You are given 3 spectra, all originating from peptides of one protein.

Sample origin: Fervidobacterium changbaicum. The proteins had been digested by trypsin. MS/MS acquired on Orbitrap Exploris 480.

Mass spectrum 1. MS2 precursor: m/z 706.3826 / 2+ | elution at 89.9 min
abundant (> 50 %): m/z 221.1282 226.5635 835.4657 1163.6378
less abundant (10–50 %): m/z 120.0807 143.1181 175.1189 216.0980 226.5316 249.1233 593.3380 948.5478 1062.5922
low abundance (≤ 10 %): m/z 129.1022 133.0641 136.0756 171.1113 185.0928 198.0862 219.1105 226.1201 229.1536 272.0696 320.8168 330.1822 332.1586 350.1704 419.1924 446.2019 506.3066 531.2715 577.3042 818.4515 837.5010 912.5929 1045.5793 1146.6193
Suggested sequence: TFTNIELSFALR, 0.99
Fragment annotation:
m/z 120.0807: Imm-F
m/z 175.1189: y1
m/z 198.0862: int(TN-H2O)
m/z 216.0980: int(TN)
m/z 219.1105: int(FA)
m/z 221.1282: a2
m/z 249.1233: b2
m/z 332.1586: b3-H2O
m/z 350.1704: b3
m/z 446.2019: b4-H2O
m/z 506.3066: y4
m/z 593.3380: y5
m/z 835.4657: y7
m/z 948.5478: y8
m/z 1062.5922: y9
m/z 1146.6193: y10-NH3
m/z 1163.6378: y10

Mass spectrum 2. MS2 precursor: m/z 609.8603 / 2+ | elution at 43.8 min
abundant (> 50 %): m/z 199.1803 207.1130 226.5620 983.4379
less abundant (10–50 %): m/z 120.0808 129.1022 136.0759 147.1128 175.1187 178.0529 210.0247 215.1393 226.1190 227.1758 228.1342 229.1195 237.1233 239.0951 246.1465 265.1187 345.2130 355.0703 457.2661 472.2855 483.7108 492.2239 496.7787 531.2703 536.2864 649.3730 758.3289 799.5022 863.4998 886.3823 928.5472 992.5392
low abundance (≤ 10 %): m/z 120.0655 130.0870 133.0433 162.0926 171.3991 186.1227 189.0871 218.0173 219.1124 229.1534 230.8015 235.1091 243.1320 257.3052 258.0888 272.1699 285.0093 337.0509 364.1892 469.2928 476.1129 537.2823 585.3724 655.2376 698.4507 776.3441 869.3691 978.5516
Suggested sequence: LIETLIGGM[Oxidation]KK, 0.99
Fragment annotation:
m/z 129.1022: y1-H2O
m/z 130.0870: y1-NH3
m/z 147.1128: y1
m/z 199.1803: a2
m/z 227.1758: b2
m/z 457.2661: b4
m/z 472.2855: y5-CH4SO
m/z 496.7787: y9 2+
m/z 536.2864: y5
m/z 585.3724: y6-CH4SO
m/z 649.3730: y6
m/z 799.5022: y8-CH4SO
m/z 863.4998: y8
m/z 928.5472: y9-CH4SO
m/z 992.5392: y9

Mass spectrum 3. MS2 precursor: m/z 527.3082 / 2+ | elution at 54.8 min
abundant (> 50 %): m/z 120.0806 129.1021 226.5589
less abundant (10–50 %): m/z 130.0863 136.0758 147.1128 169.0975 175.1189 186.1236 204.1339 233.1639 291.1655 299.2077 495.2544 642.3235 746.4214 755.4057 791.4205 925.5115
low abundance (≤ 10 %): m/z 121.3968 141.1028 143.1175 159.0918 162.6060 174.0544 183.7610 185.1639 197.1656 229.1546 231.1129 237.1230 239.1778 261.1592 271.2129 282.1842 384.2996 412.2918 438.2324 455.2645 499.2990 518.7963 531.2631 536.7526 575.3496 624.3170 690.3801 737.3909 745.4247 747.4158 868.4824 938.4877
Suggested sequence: KGIIFGFSGK, 0.99
Fragment annotation:
m/z 120.0806: Imm-F
m/z 129.1021: y1-H2O
m/z 130.0863: y1-NH3
m/z 147.1128: y1
m/z 169.0975: b2-NH3
m/z 186.1236: b2
m/z 204.1339: y2
m/z 233.1639: int(IF-CO)
m/z 261.1592: int(IF)
m/z 271.2129: a3
m/z 282.1842: b3-NH3
m/z 291.1655: y3
m/z 299.2077: b3
m/z 412.2918: b4
m/z 438.2324: y4
m/z 495.2544: y5
m/z 518.7963: precursor-NH3 2+
m/z 624.3170: y6-H2O
m/z 642.3235: y6
m/z 737.3909: y7-H2O
m/z 746.4214: b7-NH3
m/z 755.4057: y7
m/z 868.4824: y8
m/z 925.5115: y9

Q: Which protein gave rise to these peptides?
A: Outer membrane protein beta-barrel domain-containing protein (CBS1_06580, A0ABX5QSJ7).

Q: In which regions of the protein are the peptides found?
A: LIETLIGGMKK (119-129), KGIIFGFSGK (129-138), TFTNIELSFALR (225-236).

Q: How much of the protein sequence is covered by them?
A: 32 of 239 residues (13%).